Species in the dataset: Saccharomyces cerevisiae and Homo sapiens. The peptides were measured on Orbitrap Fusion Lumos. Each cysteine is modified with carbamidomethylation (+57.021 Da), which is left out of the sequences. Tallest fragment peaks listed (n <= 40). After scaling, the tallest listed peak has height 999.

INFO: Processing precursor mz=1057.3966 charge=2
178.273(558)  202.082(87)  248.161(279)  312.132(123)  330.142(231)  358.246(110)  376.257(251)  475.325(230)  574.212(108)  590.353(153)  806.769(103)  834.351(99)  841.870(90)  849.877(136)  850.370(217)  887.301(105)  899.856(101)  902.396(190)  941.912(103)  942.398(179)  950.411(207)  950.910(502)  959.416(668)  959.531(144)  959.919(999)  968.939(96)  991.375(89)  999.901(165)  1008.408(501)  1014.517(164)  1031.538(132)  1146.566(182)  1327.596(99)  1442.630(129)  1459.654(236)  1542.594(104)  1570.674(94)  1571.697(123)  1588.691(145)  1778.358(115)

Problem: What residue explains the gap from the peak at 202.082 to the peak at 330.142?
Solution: They sit 128.060 apart, and that matches glutamine (Q) (residue mass 128.059).

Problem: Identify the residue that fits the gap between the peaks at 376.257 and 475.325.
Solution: For a gap of 99.068, the match is valine (V), with residue mass 99.068.

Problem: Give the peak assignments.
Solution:
1008.408,parent-H3PO4++
248.161,y2
376.257,y3
330.142,b3
475.325,y4
1146.566,y10-H3PO4
590.353,y5
1031.538,y9-H3PO4
312.132,b3-H2O
358.246,y3-H2O
574.212,b5
887.301,b8-H3PO4
991.375,y16-H2O++
202.082,b2

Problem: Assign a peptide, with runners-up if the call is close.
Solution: NSQEDS[+79.9663]EDS[+79.9663]EDKDVKTK
Conf.: 0.99

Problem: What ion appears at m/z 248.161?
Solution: That's y2 at m/z 248.161, in other words the last 2 residues (TK), charge 1+.

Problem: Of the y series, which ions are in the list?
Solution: y2, y3, y4 and y5.